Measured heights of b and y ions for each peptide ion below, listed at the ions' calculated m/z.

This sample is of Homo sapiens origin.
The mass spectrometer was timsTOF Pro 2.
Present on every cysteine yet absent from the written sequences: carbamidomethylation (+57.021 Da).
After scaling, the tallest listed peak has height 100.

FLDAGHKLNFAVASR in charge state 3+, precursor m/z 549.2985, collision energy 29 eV
432.257=100 y_4; 877.489=78 y_8; 693.368=72 y_13^2+; 635.854=61 y_12^2+; 503.294=53 y_5;
571.825=50 y_10^2+; 503.296=47 y_9^2+; 376.187=40 b_3; 764.405=39 y_7; 333.188=37 y_3;
447.224=35 b_4; 261.160=31 b_2; 600.336=28 y_11^2+; 1005.584=21 y_9; 498.767=20 b_9^2+;
736.388=19 b_14^2+; 641.304=18 b_6; 749.910=17 y_14^2+; 650.362=16 y_6; 769.399=12 b_7;
572.301=12 b_10^2+; 607.819=11 b_11^2+; 1199.664=10 y_11; 996.526=9 b_9; 1143.595=6 b_10;
1214.632=5 b_11

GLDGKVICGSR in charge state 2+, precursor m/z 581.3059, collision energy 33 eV
691.356=100 y_6; 592.287=80 y_5; 479.203=50 y_4; 570.325=20 b_6; 876.472=17 y_8;
471.256=16 b_5; 991.499=15 y_9; 343.161=15 b_4; 819.451=14 y_7; 286.140=11 b_3;
683.409=5 b_7; 319.172=3 y_3

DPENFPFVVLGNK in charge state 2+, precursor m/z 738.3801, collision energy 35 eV
873.519=100 y_8; 431.261=75 y_4; 456.173=55 b_4; 1020.588=50 y_9; 603.241=35 b_5;
776.466=32 y_7; 530.330=30 y_5; 1134.631=29 y_10; 342.130=27 b_3; 318.177=23 y_3;
629.398=18 y_6; 261.156=14 y_2; 946.430=14 b_8; 700.294=13 b_6; 1215.604=13 b_11;
847.362=12 b_7; 1045.499=12 b_9; 1263.673=11 y_11; 1158.583=6 b_10

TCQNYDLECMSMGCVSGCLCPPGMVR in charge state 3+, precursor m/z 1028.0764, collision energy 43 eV
656.355=100 y_6; 667.250=32 b_5; 816.385=29 y_7; 545.254=28 y_9^2+; 895.361=23 b_7;
1024.404=22 b_8; 1402.507=21 b_11; 1146.522=17 y_10; 1184.435=14 b_9; 328.681=13 y_6^2+;
390.144=12 b_3; 405.228=12 y_3; 1315.475=12 b_10; 462.249=11 y_4; 559.302=11 y_5;
840.861=10 y_15^2+; 1492.653=10 y_13; 1332.622=10 y_12; 929.470=6 y_8; 1089.500=5 y_9;
1233.554=5 y_11; 782.277=5 b_6; 1533.548=5 b_12

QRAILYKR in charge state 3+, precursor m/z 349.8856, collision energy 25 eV
469.288=100 b_4; 579.361=79 y_4; 466.277=73 y_3; 582.372=56 b_5; 285.167=50 b_2;
303.214=44 y_2; 356.204=16 b_3

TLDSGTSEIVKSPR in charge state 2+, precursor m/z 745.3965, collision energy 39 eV
586.367=100 y_5; 359.204=94 y_3; 791.342=78 b_8; 487.299=72 y_4; 215.139=69 b_2;
474.219=69 b_5; 1016.573=69 y_9; 1160.627=60 y_11; 330.166=56 b_3; 575.267=56 b_6;
699.451=46 y_6; 1073.595=37 y_10; 1218.621=37 b_12; 828.494=35 y_7; 1275.654=35 y_12;
904.426=29 b_9; 417.198=25 b_4; 915.526=16 y_8; 272.172=15 y_2

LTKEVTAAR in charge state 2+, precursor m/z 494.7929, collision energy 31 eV
646.352=100 y_6; 418.241=56 y_4; 517.309=44 y_5; 774.447=26 y_7; 814.467=20 b_8;
246.156=15 y_2; 472.277=13 b_4; 317.193=11 y_3; 875.495=11 y_8; 743.430=11 b_7

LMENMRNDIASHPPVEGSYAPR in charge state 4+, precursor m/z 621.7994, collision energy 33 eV
536.775=100 y_10^2+; 605.304=94 y_11^2+; 975.489=83 y_9; 650.326=64 y_6; 878.437=56 y_8;
502.718=54 b_8^2+; 272.172=45 y_2; 506.272=44 y_4; 779.368=39 y_7; 1072.542=39 y_10;
245.132=30 b_2; 488.248=29 y_9^2+

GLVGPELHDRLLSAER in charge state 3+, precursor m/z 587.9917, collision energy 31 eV
480.267=100 y_8^2+; 548.797=95 y_9^2+; 462.231=79 y_4; 718.386=73 y_12^2+; 575.315=70 y_5;
605.339=64 y_10^2+; 796.431=59 y_14^2+; 650.872=58 b_12^2+; 422.754=48 y_7^2+; 746.897=38 y_13^2+;
669.860=33 y_11^2+; 1435.765=17 y_12; 688.399=15 y_6